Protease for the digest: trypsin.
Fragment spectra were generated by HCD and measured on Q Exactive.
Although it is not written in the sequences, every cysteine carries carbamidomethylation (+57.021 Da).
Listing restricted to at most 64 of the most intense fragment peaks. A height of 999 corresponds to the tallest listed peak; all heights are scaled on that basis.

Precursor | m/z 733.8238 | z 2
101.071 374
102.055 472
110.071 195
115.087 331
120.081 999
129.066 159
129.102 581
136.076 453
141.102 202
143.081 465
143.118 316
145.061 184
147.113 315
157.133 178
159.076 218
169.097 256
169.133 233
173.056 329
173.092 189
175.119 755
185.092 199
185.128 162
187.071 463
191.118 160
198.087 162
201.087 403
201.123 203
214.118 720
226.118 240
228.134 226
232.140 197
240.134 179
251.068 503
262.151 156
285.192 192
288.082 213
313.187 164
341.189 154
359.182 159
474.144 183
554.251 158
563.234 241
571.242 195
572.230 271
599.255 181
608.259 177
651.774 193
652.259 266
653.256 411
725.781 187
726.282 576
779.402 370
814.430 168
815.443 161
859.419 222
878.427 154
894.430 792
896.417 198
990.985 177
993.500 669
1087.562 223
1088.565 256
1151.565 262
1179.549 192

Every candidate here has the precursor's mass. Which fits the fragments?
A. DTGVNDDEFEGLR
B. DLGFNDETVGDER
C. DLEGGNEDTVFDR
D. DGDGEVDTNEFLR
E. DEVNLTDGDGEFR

The answer is D.

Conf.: near certain, 99%
Peak identities: 102.055 imm(E); 120.081 imm(F); 145.061 a2; 173.056 b2; 175.119 y1; 288.082 b3; 474.144 b5; 779.402 y6; 894.430 y7; 993.500 y8